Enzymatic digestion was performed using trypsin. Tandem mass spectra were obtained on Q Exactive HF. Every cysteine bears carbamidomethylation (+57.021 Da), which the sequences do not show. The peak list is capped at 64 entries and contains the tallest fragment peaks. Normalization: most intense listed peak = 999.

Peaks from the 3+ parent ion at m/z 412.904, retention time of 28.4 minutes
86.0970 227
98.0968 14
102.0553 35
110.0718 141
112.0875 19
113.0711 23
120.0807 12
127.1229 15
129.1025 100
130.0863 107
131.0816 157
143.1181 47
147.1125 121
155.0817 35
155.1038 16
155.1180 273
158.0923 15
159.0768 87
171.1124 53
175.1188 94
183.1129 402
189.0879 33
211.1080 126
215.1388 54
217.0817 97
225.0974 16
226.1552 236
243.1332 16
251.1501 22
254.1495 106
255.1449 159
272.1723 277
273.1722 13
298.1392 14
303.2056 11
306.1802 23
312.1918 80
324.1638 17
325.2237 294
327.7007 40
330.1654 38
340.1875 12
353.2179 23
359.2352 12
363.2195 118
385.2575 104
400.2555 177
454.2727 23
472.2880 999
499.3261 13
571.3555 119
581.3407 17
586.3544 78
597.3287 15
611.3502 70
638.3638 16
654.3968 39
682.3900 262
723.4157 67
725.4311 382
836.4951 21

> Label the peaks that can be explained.
imm L/I 86.10, y4 400.26, a2 131.08, imm H 110.07, y1 147.11, y1-NH3 130.09, y1-H2O 129.10, b2 159.08, y6 586.35, y7 723.42, imm E 102.06, y8 836.50, y5 499.33, y3 303.21

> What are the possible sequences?
ASEILHSVPGVK 0.98